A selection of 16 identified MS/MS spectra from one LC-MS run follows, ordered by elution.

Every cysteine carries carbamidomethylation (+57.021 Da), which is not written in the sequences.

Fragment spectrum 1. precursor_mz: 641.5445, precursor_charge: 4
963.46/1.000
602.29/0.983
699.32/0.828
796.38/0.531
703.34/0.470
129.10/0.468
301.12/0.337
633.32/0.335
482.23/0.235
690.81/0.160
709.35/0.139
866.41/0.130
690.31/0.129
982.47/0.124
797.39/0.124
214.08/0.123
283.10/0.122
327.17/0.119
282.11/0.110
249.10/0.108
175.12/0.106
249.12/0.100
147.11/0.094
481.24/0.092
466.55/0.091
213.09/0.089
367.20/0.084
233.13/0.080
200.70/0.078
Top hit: KKEQQSEHEASDPDSASDLNYGK
Reliability: probable
Mods: none; Molecular formula: C105H163N31O44; Calculated mass: 2562.1470 Da; Precursor error: +0.7 ppm; Explained intensity: 35%; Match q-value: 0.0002; Protein: TPR repeat-containing thioredoxin TDX (LOC101266708, A0A3Q7FTZ8); Order not fixed by the main ion series: E3-D12, P13-A16, D18-L19, Y21-G22
Identified fragments:
ion	m/z
b2 2+	129.10
y1	147.11
y3	367.20
b12 3+	466.55
y4	481.24
b12-H2O 2+	690.31
b12-NH3 2+	690.81
b12 2+	699.32
y6	709.35
y7	796.38

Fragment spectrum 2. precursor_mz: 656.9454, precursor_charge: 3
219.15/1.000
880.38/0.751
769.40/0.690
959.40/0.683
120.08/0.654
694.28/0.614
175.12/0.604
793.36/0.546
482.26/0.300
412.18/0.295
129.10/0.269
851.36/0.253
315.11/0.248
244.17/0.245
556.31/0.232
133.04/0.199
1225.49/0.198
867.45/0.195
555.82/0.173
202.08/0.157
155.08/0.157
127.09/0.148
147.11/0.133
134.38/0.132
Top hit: GPCVSDKNCASVCETER
Reliability: probable
Mods: only the fixed ones; Molecular formula: C75H125N25O31S3; Calculated mass: 1967.8135 Da; Precursor error: +0.4 ppm; Explained intensity: 39%; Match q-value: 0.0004; Protein: Defensin-like protein (DEFL1, A0A3Q7H3Y0); Order not fixed by the main ion series: G1-P2, V4-K7, N8-A10, C13-E16
Identified fragments:
ion	m/z
a2	127.09
imm. C(cam)	133.04
b2	155.08
y1	175.12
b3	315.11
y5	694.28
y6	793.36
y7	880.38
y10	1225.49

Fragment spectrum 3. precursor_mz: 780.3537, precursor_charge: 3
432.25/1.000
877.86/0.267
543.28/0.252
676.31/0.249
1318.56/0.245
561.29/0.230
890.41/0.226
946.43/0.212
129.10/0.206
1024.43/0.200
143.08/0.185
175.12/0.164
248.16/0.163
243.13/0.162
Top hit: AAIETVEDKDTEM[+15.9949]DVDEPSTK
Reliability: probable
Mods: oxidation on M13; Molecular formula: C95H155N23O43S; Calculated mass: 2338.0370 Da; Precursor error: +1.0 ppm; Explained intensity: 85%; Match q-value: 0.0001; Protein: Nucleolar protein 56 (A0A3Q7F8Q2); Order not fixed by the main ion series: I3-V6, E7-M13, D14-V15, P18-S19, T20-K21
Identified fragments:
ion	m/z
y1-H2O	129.10
b2	143.08
internal IE	243.13
y2	248.16
y4	432.25
y5-H2O	543.28
y5	561.29
y6	676.31
y15 2+	877.86
y8	890.41
y12-CH4SO	1318.56

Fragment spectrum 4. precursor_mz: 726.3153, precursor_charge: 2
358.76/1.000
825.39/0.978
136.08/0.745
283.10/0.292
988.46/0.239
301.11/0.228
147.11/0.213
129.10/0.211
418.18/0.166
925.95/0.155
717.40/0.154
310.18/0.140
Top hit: EGNYYGAQQMYK
Reliability: probable
Mods: none; Molecular formula: C64H90N16O21S; Calculated mass: 1450.6187 Da; Precursor error: -1.8 ppm; Explained intensity: 67%; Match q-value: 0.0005; Protein: Golgi to ER traffic protein 4 homolog (LOC101255862, A0A3Q7J5B0); Order not fixed by the main ion series: E1-N3, G6-M10
Identified fragments:
ion	m/z
y1-H2O	129.10
imm. Y	136.08
y1	147.11
b3-H2O	283.10
b3	301.11
y2	310.18
y7	825.39
y8	988.46

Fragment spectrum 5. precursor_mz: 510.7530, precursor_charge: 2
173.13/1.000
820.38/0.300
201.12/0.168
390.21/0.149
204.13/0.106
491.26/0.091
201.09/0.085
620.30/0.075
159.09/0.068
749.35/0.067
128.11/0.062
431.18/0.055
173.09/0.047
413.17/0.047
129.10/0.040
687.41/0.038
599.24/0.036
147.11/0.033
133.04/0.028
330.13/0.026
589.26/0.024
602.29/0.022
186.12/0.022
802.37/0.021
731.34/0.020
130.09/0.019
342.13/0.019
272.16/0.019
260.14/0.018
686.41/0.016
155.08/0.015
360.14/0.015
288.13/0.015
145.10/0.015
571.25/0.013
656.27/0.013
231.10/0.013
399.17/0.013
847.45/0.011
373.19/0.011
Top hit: SIAEETWGK
Reliability: confident
Mods: none; Molecular formula: C45H69N11O16; Calculated mass: 1019.4924 Da; Precursor error: -0.9 ppm; Explained intensity: 88%; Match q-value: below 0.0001; Protein: Calreticulin (A0A3Q7ENN1); Order not fixed by the main ion series: S1-I2
Identified fragments:
ion	m/z
y1-H2O	129.10
y1-NH3	130.09
y1	147.11
imm. W	159.09
internal AE-CO	173.09
a2	173.13
y2-H2O	186.12
internal AE	201.09
b2	201.12
y2	204.13
internal ET	231.10
internal TW-CO	260.14
b3	272.16
internal TW	288.13
internal AEE	330.13
internal EET-H2O	342.13
internal EET	360.14
y3-NH3	373.19
y3	390.21
internal AEET	431.18
y4	491.26
y5-H2O	602.29
y5	620.30
y6-H2O	731.34
y6	749.35
y7-H2O	802.37
y7	820.38

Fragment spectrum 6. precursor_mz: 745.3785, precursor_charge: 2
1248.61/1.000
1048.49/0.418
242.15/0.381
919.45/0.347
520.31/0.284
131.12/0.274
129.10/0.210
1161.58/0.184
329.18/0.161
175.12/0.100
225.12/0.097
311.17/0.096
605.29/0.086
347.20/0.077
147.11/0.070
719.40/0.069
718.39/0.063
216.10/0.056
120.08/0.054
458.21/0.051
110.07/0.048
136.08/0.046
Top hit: IQSLESNIEETAR
Reliability: confident
Mods: none; Molecular formula: C61H104N18O25; Calculated mass: 1488.7420 Da; Precursor error: +0.3 ppm; Explained intensity: 72%; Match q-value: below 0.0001; Protein: Uncharacterized protein (LOC101247450, A0A3Q7HSI3); Order not fixed by the main ion series: I1-Q2, S6-I8, T11-A12
Identified fragments:
ion	m/z
y1	175.12
internal QS	216.10
b2-NH3	225.12
b2	242.15
b3-H2O	311.17
b3	329.18
y3	347.20
y5	605.29
y8	919.45
y9	1048.49
y10	1161.58
y11	1248.61

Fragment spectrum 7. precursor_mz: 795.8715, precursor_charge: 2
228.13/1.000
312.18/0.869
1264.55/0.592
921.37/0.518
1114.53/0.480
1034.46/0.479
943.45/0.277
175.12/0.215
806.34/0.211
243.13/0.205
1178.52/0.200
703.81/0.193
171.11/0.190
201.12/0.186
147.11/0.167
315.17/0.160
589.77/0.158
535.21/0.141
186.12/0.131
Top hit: LNVTEIDTYDDHR
Reliability: confident
Mods: none; Molecular formula: C67H103N19O26; Calculated mass: 1589.7322 Da; Precursor error: -2.3 ppm; Explained intensity: 70%; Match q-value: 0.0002; Order not fixed by the main ion series: L1-N2, T4-E5, T8-D11
Identified fragments:
ion	m/z
y1	175.12
internal VT	201.12
b2	228.13
internal EI	243.13
y2	312.18
internal NVT	315.17
y6	806.34
y7	921.37
y8	1034.46
y10	1264.55

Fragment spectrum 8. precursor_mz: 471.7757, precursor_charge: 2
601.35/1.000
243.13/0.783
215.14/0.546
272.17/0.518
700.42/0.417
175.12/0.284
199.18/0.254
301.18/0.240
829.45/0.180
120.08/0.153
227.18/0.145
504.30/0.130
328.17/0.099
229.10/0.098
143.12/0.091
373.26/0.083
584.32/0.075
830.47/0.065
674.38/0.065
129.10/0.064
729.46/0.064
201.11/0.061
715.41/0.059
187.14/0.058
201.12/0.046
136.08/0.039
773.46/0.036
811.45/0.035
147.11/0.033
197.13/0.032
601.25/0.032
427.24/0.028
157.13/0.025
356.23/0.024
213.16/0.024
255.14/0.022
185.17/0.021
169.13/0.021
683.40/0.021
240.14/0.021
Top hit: IEVPMVVR
Reliability: confident
Mods: none; Molecular formula: C42H75N11O11S; Calculated mass: 941.5368 Da; Precursor error: +0.0 ppm; Explained intensity: 69%; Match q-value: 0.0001; Protein: Aldehyde dehydrogenase family 2 member B7d (ADH2B7d, A0A3Q7H4T5); Order not fixed by the main ion series: none
Identified fragments:
ion	m/z
internal VP-CO	169.13
y1	175.12
internal VP	197.13
internal PM-CO	201.11
a2	215.14
internal PM	229.10
b2	243.13
y5 2+	301.18
internal VPM	328.17
y3-NH3	356.23
y3	373.26
internal VPMV	427.24
y4	504.30
y5-NH3	584.32
y5	601.35
y6	700.42
y7-H2O	811.45
y7	829.45

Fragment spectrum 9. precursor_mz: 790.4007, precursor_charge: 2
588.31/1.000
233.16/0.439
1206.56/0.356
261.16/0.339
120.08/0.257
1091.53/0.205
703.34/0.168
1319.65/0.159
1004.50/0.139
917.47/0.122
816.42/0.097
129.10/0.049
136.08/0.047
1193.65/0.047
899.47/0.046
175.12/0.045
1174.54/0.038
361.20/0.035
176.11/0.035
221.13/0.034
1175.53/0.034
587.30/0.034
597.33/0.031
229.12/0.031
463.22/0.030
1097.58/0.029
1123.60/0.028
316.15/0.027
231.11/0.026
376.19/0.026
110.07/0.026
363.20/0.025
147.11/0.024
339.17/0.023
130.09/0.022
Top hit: LFIDSSTIDPQTSR
Reliability: confident
Mods: none; Molecular formula: C68H110N18O25; Calculated mass: 1578.7890 Da; Precursor error: -1.3 ppm; Explained intensity: 86%; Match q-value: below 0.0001; Protein: 3-hydroxyisobutyrate dehydrogenase (A0A3Q7EWD4); Order not fixed by the main ion series: L1-F2, P10-Q11, T12-S13
Identified fragments:
ion	m/z
imm. F	120.08
y1	175.12
internal ID	229.12
a2	233.16
b2	261.16
internal IDS	316.15
y3	363.20
internal FID	376.19
internal FIDS	463.22
y5	588.31
y6	703.34
y7	816.42
y8-H2O	899.47
y8	917.47
y9	1004.50
y10	1091.53
y11	1206.56
y12	1319.65

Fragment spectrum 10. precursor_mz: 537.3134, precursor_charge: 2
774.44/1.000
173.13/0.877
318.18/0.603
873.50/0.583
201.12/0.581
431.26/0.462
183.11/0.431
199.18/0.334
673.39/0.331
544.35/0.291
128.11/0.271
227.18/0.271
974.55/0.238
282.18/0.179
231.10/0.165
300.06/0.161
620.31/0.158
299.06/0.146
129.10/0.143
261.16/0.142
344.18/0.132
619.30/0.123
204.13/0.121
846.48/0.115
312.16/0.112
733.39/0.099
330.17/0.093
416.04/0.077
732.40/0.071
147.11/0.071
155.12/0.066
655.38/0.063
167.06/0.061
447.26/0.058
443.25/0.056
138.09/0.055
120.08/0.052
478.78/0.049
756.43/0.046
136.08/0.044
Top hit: VTVTEILGGGK
Reliability: confident
Mods: none; Molecular formula: C47H84N12O16; Calculated mass: 1072.6128 Da; Precursor error: -0.5 ppm; Explained intensity: 82%; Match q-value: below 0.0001; Protein: Uncharacterized protein (A0A3Q7FTM5); Order not fixed by the main ion series: none
Identified fragments:
ion	m/z
y1-H2O	129.10
y1	147.11
a2	173.13
b2-H2O	183.11
internal IL-CO	199.18
b2	201.12
y2	204.13
internal IL	227.18
internal TE	231.10
y3	261.16
b3-H2O	282.18
internal VTE-H2O	312.16
y4	318.18
internal VTE	330.17
internal TEI	344.18
y5	431.26
internal VTEI	443.25
y10-H2O 2+	478.78
y6	544.35
y7-H2O	655.38
y7	673.39
y8	774.44
y9	873.50
y10	974.55

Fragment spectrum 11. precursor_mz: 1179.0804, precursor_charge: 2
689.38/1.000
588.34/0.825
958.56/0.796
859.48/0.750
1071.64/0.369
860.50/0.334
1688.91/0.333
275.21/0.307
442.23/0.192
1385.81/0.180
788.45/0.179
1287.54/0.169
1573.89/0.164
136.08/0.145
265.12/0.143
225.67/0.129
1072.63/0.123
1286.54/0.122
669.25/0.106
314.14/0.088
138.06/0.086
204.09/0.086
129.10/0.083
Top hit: YEDNFDSTSNLIVAVTPTDKK
Reliability: confident
Mods: none; Molecular formula: C103H161N25O38; Calculated mass: 2356.1434 Da; Precursor error: +1.2 ppm; Explained intensity: 89%; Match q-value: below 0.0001; Protein: Oxygen-evolving enhancer protein 2, chloroplastic (PSBP, P29795); Order not fixed by the main ion series: Y1-F5, S7-T8, S9-L11, P17-D19
Identified fragments:
ion	m/z
y1-H2O	129.10
imm. Y	136.08
a2	265.12
y2	275.21
internal PTD	314.14
internal PTDK	442.23
y5	588.34
b5	669.25
y6	689.38
y7	788.45
y8	859.48
y9	958.56
y10	1071.64
b11	1286.54
b11 iso1	1287.54
y13	1385.81
y15	1573.89
y16	1688.91

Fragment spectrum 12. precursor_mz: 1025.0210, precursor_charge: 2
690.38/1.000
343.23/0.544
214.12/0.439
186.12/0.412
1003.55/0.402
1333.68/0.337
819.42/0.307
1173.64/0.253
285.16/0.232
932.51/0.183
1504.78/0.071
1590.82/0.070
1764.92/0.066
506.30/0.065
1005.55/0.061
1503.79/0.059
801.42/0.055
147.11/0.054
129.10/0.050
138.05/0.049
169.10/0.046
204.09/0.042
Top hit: NVASSSGLCGLAIEPSYPVK
Reliability: confident
Mods: only the fixed ones; Molecular formula: C89H145N23O30S; Calculated mass: 2048.0248 Da; Precursor error: +1.3 ppm; Explained intensity: 93%; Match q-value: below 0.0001; Protein: Actinidain (C14, O49877); Order not fixed by the main ion series: N1-V2, G7-L8, G10-L11, P15-S16, P18-V19
Identified fragments:
ion	m/z
y1-H2O	129.10
y1	147.11
a2	186.12
b2	214.12
b3	285.16
y3	343.23
y4	506.30
y6	690.38
y7-H2O	801.42
y7	819.42
y8	932.51
y9	1003.55
y11	1173.64
y12	1333.68
y14	1503.79
y15	1590.82

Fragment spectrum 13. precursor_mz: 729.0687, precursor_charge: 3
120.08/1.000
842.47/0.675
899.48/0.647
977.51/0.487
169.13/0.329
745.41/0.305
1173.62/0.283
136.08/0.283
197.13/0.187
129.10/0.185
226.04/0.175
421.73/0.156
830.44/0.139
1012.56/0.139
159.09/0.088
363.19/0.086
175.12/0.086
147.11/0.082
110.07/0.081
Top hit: KAEPFLGSFPVLGPPTAISEK
Reliability: probable
Mods: none; Molecular formula: C103H161N23O29; Calculated mass: 2184.1831 Da; Precursor error: +0.6 ppm; Explained intensity: 87%; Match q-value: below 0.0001; Protein: Uncharacterized protein (LOC101250973, A0A3Q7JBD6); Order not fixed by the main ion series: K1-S8, P10-V11, P15-I18, S19-E20
Identified fragments:
ion	m/z
imm. F	120.08
y1-H2O	129.10
y1	147.11
internal PV-CO	169.13
internal PV	197.13
y3	363.19
y8 2+	421.73
y7	745.41
b8	830.44
y8	842.47
y9	899.48
b9	977.51
y10	1012.56
b11	1173.62

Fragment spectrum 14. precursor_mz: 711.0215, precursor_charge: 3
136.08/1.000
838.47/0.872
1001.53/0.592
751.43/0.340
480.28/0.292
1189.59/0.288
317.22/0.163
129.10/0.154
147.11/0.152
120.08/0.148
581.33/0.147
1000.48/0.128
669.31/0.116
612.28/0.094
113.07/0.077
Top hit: ESVQWGLAAGMYSGLTYGLK
Reliability: probable
Mods: none; Molecular formula: C97H147N23O29S; Calculated mass: 2130.0456 Da; Precursor error: -1.4 ppm; Explained intensity: 90%; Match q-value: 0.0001; Protein: Uncharacterized protein (LOC101260856, A0A3Q7EF07); Order not fixed by the main ion series: E1-A9, G10-M11, G14-L15, G18-L19
Identified fragments:
ion	m/z
y1-H2O	129.10
imm. Y	136.08
y1	147.11
y3	317.22
y4	480.28
y5	581.33
b5-H2O	612.28
y7	751.43
y8	838.47
y9	1001.53
y11	1189.59

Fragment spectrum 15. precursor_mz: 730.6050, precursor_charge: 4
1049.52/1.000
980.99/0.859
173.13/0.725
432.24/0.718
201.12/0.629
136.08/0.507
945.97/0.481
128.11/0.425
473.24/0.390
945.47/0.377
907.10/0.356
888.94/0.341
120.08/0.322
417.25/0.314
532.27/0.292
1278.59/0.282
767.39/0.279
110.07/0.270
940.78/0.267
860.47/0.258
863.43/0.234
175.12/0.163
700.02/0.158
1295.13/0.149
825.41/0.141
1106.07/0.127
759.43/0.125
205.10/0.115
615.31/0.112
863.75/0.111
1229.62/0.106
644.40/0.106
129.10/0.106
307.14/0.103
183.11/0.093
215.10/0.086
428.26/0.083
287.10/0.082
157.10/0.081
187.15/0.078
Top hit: VTMDDFLHAINEVRPAFGASTDDLER
Reliability: confident
Mods: none; Molecular formula: C126H195N35O43S; Calculated mass: 2918.3869 Da; Precursor error: +1.4 ppm; Explained intensity: 66%; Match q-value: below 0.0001; Protein: Vesicle-fusing ATPase (A0A3Q7FAZ1); Order not fixed by the main ion series: D4-F6, N11-E12, V13-R14, P15-D22, L24-E25
Identified fragments:
ion	m/z
imm. H	110.07
imm. F	120.08
a2	173.13
y1	175.12
b2-H2O	183.11
b2	201.12
y3	417.25
y4	532.27
y19 3+	700.02
y14 2+	767.39
y23 3+	863.43
y16 2+	888.94
y24 3+	907.10
y25 3+	940.78
y17 2+	945.47
y17 2+ iso1	945.97
y18 2+	980.99
y19 2+	1049.52
y20 2+	1106.07
y12	1278.59

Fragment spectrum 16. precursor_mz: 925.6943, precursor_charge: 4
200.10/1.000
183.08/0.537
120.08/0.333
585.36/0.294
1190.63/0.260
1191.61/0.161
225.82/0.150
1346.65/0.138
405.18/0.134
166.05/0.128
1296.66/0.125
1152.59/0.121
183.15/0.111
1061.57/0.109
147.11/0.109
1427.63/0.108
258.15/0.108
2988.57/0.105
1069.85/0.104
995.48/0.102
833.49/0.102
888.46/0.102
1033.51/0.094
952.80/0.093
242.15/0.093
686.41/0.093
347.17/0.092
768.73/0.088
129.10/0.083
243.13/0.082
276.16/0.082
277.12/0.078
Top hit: AQFEQLEYTEDDYQKELEHIEEVFTPLVEK
Reliability: probable
Mods: none; Molecular formula: C167H247N37O58; Calculated mass: 3698.7516 Da; Precursor error: -0.9 ppm; Explained intensity: 65%; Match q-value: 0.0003; Protein: 4-hydroxy-3-methylbut-2-en-1-yl diphosphate synthase (ferredoxin), chloroplastic (HDS, Q8GZR6); Order not fixed by the main ion series: A1-Q2, E4-I20, E21-V23, P26-V28
Identified fragments:
ion	m/z
imm. F	120.08
y1-H2O	129.10
y1	147.11
b2-NH3	183.08
b2	200.10
internal QL	242.15
internal LE	243.13
y2-H2O	258.15
y2	276.16
internal FE	277.12
b3	347.17
internal QFE	405.18
y5	585.36
y6	686.41
y7	833.49
y10	1190.63

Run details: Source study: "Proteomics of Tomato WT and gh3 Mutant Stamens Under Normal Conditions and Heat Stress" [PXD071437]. Source organism: Solanum lycopersicum. Proteomes of tomato Micro-Tom wild type and gh3 mutant stamens are compared. Stamens from 10 mm buds were sampled under normal conditions and after 5 days of heat stress. The design tests genotype and heat effects. Proteins were cut into peptides with trypsin. Instrument | Q Exactive.